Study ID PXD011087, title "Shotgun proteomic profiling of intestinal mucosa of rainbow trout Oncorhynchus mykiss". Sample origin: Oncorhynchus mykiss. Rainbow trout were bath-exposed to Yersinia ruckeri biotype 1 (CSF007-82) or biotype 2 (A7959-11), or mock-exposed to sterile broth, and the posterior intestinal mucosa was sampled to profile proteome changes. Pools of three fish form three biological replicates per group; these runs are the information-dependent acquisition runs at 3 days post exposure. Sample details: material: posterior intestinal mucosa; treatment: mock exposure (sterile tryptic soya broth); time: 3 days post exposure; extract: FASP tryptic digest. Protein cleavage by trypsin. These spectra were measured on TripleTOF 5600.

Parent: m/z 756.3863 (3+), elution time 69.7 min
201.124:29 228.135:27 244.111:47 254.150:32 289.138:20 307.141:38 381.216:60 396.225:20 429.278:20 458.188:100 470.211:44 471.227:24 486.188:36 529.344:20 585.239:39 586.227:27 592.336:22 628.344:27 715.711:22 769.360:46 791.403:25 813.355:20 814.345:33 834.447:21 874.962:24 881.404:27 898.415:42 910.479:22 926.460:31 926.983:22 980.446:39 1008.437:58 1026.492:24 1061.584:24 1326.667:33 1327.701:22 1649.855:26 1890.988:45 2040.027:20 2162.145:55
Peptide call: INTSPQNWHQLENIGNFVR
Posterior probability: 0.60
Alternative assignments: anything else (0.40)
Neutral mass: 2266.137 Da
Explained peaks:
m/z 1326.667: y11
m/z 926.460: y15++
m/z 228.135: b2
m/z 1061.584: y9
m/z 2040.027: y17